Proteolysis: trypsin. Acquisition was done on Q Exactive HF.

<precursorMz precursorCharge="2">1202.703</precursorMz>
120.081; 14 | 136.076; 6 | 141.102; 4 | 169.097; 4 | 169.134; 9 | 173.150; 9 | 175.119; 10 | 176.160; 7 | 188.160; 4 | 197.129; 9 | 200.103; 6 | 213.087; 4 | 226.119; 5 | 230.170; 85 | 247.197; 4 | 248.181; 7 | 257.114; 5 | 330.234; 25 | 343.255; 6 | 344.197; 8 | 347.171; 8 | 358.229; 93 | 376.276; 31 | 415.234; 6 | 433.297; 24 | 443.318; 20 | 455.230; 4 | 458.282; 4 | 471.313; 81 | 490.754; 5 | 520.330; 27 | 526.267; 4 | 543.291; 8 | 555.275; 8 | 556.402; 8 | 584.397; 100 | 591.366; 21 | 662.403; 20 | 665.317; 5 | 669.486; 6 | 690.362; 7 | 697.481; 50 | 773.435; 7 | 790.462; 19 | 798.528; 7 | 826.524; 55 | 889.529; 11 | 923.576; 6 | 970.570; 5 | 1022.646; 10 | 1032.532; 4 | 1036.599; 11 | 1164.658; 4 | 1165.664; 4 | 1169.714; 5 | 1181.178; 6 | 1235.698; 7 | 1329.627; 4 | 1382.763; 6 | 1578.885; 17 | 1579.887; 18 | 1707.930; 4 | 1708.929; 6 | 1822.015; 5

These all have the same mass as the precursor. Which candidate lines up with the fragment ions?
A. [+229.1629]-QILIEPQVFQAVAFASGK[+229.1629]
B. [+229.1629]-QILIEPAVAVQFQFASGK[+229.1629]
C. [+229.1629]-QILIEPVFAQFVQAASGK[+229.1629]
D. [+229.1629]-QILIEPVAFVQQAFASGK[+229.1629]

C, namely [+229.1629]-QILIEPVFAQFVQAASGK[+229.1629]. Matched b and y ions by option: 12 for A, 12 for B, 21 for C and 15 for D.

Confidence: 0.99
What each peak is:
y1: 376.276
y2: 433.297
y3: 520.330
y4: 591.366
y5: 662.403
y6: 790.462
y7: 889.529
y8: 1036.599
y9: 1164.658
y10: 1235.698
y11: 1382.763
y13: 1578.885
y14: 1707.930
b1: 358.229
b2: 471.313
b3: 584.397
b4: 697.481
b5: 826.524
b6: 923.576
b7: 1022.646
b8: 1169.714
y6-17: 773.435
a1: 330.234
a2: 443.318
a3: 556.402
a4: 669.486
a5: 798.528
internal-PV-28: 169.134
internal-PV: 197.129
internal-AQ: 200.103
internal-PVF: 344.197
internal-FAQ: 347.171
internal-PVFA: 415.234
internal-PVFAQ: 543.291
internal-PVFAQF: 690.362
F immonium: 120.081
intact tag: 230.170
y9 13C: 1165.664
y13 13C: 1579.887
y14 13C: 1708.929